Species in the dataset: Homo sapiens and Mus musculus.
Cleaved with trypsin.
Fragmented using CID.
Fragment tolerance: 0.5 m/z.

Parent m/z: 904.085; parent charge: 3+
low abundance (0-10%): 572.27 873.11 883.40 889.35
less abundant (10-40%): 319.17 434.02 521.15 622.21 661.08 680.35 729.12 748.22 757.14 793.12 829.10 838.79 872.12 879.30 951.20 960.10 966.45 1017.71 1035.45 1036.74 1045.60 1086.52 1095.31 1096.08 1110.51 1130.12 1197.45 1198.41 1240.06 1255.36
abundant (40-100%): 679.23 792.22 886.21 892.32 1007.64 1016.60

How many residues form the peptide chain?
Length: 27 residues.

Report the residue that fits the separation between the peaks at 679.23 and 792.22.
Here the gap is 112.99, a match for leucine or isoleucine (L/I) with its residue mass of 113.08.

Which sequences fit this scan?
(+229.16)-IGTAGYSSGSSGGGSGYQDLGTSDSGR (prob. 0.99)

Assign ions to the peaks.
679.23: y7, 1016.60: b20^2+, 1007.64: b20-H2O^2+, 792.22: y8, 1035.45: y10, 793.12: y8 iso1, 960.10: b19^2+ or y21^2+, 521.15: y5, 1086.52: b22-H2O^2+, 622.21: y6, 1240.06: b25^2+, 838.79: b17^2+, 1255.36: y12, 1130.12: b23-H2O^2+, 879.30: b7, 1110.51: b10, 680.35: y7 iso1, 319.17: y3, 434.02: y4, 729.12: y15^2+, 1095.31: b22^2+, 1197.45: b11, 757.14: y16^2+ or b16^2+, 966.45: b8, 572.27: b4, 889.35: y9-H2O

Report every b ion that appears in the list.
b4, b7, b8, b10, b11, b17, b20, b22 and b25.

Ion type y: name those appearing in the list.
y3, y4, y5, y6, y7, y8, y10, y12 and y15.